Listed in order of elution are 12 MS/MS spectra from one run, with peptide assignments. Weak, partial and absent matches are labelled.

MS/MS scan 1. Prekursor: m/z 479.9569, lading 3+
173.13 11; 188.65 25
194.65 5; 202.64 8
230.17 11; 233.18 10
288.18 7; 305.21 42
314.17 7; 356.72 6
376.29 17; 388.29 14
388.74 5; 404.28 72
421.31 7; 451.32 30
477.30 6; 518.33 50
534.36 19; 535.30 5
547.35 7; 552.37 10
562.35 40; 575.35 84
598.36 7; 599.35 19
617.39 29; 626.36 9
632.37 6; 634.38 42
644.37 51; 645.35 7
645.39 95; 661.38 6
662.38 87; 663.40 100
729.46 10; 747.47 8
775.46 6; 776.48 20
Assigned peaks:
ion	m/z
y1 +K[+304.2071]	451.32
y2 +T[-18.0106]	534.36
y3 +E	663.40
y4 +L	776.48
y4²⁺	388.74
b1 +[+304.2071]-V	404.28
b2 +N	518.33
b3 +G	575.35
b4 +S	662.38
b5 +L	775.46
y3-H2O	645.39
b4-H2O	644.37
b4-NH3	645.35
a1	376.29
a3	547.35
a4	634.38
a5	747.47
whole tag	305.21
First choice: [+304.2071]-VNGSLET[-18.0106]K[+304.2071]
Estimated confidence: 0.55
Lower-ranked matches: [+304.2071]-VNGSLE[-18.0106]TK[+304.2071], probability 0.35

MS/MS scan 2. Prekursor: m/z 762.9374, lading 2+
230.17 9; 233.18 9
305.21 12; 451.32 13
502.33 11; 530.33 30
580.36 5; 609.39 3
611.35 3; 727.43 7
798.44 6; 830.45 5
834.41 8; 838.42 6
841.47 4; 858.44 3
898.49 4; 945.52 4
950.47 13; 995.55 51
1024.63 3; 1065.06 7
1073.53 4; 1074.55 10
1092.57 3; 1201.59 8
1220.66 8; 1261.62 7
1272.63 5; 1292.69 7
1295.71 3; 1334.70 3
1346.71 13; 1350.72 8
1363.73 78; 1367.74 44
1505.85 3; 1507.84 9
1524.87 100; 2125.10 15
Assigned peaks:
ion	m/z
y1 +K[+304.2071]	451.32
y2 +E	580.36
y3 +F	727.43
y4 +N	841.47
y5 +G	898.49
y6 +P	995.55
b2 +[+304.2071]-PQ	530.33
b5 +PGN	798.44
b6 +F	945.52
b7 +E	1074.55
a2	502.33
precursor	1524.87
whole tag	305.21
First choice: [+304.2071]-PQPGNFEK[+304.2071]
Estimated confidence: 0.99
Mods: a TMTpro tag on the N-terminus and a TMTpro tag on K8 | Chemical formula: C57[13C]14H111N13[15N]4O19 | Theoretical neutral mass: 1523.8593 Da | Mass error: +0.6 ppm

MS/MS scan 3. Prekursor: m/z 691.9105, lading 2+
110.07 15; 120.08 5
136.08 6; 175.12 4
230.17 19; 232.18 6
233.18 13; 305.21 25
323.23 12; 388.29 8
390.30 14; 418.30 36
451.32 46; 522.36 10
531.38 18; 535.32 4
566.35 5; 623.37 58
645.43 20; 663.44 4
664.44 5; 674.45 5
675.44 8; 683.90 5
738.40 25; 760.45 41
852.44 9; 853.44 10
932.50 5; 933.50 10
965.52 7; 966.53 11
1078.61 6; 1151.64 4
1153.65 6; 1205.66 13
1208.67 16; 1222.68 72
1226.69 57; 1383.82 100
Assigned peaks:
ion	m/z
y1 +K[+304.2071]	451.32
y2 +D	566.35
y3 +G	623.37
y4 +N[+0.9840]	738.40
y5 +N	852.44
y6 +L	965.52
b1 +[+304.2071]-L	418.30
b2 +L	531.38
b3 +N	645.43
b4 +N[+0.9840]	760.45
b6 +GD	932.50
a1	390.30
whole tag	305.21
First choice: [+304.2071]-LLNN[+0.9840]GDK[+304.2071]
Estimated confidence: 0.99
Mods: a TMTpro tag on the N-terminus, deamidation on N4 and a TMTpro tag on K7 | Chemical formula: C48[13C]14H105N11[15N]4O19 | Theoretical neutral mass: 1381.8062 Da | Mass error: +0.2 ppm

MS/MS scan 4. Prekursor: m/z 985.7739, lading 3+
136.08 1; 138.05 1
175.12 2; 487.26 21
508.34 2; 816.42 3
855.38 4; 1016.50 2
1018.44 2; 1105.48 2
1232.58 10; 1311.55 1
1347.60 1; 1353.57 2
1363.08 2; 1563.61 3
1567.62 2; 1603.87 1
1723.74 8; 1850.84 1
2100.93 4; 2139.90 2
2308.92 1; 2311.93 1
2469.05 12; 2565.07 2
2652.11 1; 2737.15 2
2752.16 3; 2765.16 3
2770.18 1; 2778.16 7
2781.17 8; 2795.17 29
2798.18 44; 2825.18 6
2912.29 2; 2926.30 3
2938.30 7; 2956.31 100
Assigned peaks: -
First choice: no confident match

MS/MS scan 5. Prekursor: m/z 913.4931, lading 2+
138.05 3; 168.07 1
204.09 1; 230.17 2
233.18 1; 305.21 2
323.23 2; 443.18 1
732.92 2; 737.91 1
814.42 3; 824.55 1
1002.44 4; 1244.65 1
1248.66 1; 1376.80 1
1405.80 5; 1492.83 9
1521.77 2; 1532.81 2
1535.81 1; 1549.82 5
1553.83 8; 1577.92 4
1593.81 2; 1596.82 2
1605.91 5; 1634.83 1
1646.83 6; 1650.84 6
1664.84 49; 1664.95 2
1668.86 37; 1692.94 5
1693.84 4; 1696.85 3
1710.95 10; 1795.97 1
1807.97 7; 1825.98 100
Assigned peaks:
ion	m/z
y9	1002.44
b2 +[+304.2071]-SK[+304.2071]	824.55
b7	1405.80
b8 +S	1492.83
b9 +L	1605.91
b10 +S	1692.94
b8-H2O²⁺	737.91
a9	1577.92
a10	1664.95
precursor	1825.98
whole tag	305.21
First choice: [+304.2071]-SK[+304.2071]PVFSESLSD + a sodium ion in place of a proton (+21.982 Da) (site open)
Estimated confidence: 0.40

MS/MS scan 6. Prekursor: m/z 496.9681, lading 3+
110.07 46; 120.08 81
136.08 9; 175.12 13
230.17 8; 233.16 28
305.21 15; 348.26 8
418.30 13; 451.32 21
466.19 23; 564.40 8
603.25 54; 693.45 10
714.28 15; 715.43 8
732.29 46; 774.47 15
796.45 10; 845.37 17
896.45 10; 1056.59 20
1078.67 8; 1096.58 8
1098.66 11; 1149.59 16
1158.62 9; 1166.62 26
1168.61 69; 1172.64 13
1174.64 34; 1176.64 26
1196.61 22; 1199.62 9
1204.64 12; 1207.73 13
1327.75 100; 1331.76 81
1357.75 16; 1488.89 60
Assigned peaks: -
First choice: unassigned

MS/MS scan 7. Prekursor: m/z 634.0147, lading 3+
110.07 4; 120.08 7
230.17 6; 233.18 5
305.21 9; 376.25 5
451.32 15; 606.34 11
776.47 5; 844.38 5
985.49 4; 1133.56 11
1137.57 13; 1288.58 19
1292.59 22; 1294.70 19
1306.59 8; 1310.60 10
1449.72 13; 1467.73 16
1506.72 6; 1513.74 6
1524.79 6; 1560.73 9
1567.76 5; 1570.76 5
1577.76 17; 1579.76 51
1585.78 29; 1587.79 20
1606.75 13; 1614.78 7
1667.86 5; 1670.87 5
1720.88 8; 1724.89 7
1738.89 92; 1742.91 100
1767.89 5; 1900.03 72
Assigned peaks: -
First choice: not identified

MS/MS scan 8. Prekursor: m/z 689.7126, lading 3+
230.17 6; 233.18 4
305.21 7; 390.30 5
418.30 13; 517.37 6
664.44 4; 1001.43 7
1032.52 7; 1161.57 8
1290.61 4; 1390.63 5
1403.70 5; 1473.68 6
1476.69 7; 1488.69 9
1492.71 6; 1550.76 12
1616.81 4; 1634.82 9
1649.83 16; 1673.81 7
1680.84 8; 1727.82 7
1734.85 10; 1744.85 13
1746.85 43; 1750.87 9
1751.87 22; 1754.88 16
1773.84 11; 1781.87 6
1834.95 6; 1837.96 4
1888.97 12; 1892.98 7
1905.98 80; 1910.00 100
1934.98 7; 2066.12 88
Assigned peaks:
ion	m/z
y7	1161.57
y8 +E	1290.61
y9 +L	1403.70
y10 +F	1550.76
y11 +V	1649.83
b1 +[+304.2071]-I	418.30
b2 +V	517.37
b3 +F	664.44
b11	1616.81
a1	390.30
whole tag	305.21
First choice: [+304.2071]-IVFLEESSQQEK[+304.2071] and a sodium ion in place of a proton (+21.982 Da), position not fixed by the fragments
Estimated confidence: 0.40

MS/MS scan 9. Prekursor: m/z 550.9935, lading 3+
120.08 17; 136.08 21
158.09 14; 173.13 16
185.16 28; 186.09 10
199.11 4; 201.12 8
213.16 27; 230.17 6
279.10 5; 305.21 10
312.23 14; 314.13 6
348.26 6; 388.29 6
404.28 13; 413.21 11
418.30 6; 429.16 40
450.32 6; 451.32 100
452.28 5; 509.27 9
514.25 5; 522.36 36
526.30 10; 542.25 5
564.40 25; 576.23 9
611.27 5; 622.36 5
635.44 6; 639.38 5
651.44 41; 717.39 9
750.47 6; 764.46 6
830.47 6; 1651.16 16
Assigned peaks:
ion	m/z
y1 +K[+304.2071]	451.32
y2 +L	564.40
y3 +S	651.44
b2 +LV	213.16
b3 +V	312.23
b6-H2O	639.38
a2	185.16
int(IS-CO)	173.13
int(PT)	199.11
int(IS)	201.12
int(PTD)	314.13
int(PTDD)	429.16
int(PTDDI)	542.25
immonium F	120.08
whole tag	305.21
First choice: LVVFPTDDISLK[+304.2071]
Estimated confidence: 0.80

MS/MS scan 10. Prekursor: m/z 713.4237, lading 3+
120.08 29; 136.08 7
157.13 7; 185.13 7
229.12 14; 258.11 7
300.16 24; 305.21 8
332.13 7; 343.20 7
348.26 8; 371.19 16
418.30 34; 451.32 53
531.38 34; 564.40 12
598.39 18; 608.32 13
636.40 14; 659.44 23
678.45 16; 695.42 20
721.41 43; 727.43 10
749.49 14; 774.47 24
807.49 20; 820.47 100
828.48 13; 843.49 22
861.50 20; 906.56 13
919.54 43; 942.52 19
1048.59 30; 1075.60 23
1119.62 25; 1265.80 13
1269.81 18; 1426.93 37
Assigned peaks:
ion	m/z
y1 +K[+304.2071]	451.32
y2 +L	564.40
y3 +N	678.45
y4 +E	807.49
y5 +V	906.56
b3 +[+304.2071]-STD	608.32
b4 +L	721.41
b5 +V	820.47
b6 +V	919.54
b7 +E	1048.59
b8 +A	1119.62
int(AI-CO)	157.13
int(AI)	185.13
int(DL)	229.12
int(VEA)	300.16
whole tag	305.21
First choice: [+304.2071]-STDLVVEAIVENLK[+304.2071]
Estimated confidence: 0.99
Mods: a TMTpro tag on the N-terminus and a TMTpro tag on K14 | Chemical formula: C83[13C]14H166N18[15N]4O30 | Theoretical neutral mass: 2137.2491 Da | Mass error: +0.1 ppm

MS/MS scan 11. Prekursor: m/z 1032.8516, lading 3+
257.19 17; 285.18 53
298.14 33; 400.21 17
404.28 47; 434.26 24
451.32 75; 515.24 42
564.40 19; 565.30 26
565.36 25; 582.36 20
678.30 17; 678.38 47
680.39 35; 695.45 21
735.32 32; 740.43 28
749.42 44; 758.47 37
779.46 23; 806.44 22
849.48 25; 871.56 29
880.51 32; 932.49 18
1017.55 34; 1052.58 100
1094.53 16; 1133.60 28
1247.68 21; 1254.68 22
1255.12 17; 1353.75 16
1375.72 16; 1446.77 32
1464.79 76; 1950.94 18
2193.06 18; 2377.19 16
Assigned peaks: -
First choice: no peptide assigned

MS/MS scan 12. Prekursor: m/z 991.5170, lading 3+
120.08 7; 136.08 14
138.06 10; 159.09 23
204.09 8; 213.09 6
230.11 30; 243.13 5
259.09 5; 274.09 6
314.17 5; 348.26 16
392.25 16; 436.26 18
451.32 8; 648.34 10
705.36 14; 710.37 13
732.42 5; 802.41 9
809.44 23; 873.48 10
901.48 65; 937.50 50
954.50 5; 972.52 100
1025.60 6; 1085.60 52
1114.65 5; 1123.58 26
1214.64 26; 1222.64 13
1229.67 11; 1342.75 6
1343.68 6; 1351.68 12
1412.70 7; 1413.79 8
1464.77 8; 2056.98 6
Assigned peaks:
ion	m/z
y2 +PN	230.11
b3 +[+304.2071]-EEF	710.37
b4 +V	809.44
b5 +Q	937.50
b6 +W	1123.58
b7 +V	1222.64
b8 +E	1351.68
b9 +L	1464.77
y2-NH3	213.09
immonium F	120.08
immonium W	159.09
First choice: [+304.2071]-EEFVQWVELLPDAQTPSWLGLPN
Estimated confidence: 0.90
Mods: a TMTpro tag on the N-terminus | Chemical formula: C133[13C]7H207N29[15N]2O40 | Theoretical neutral mass: 2971.5292 Da | Mass error: -0.0 ppm

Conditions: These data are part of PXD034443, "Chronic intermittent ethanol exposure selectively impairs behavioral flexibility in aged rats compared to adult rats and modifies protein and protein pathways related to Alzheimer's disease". Source organism: Rattus norvegicus. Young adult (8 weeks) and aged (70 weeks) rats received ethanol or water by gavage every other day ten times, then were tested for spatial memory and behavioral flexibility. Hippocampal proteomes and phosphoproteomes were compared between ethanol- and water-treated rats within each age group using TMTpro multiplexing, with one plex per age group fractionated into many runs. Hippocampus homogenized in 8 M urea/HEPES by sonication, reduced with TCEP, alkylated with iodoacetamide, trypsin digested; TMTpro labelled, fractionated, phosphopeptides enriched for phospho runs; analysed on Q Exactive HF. Sample conditions: material: hippocampus; time: aged (70 weeks old at start); tmt mix: ethanol gavage and water gavage rats; fraction: 4. Peptides were generated by digestion with trypsin. What were the spectra measured on? Q Exactive HF.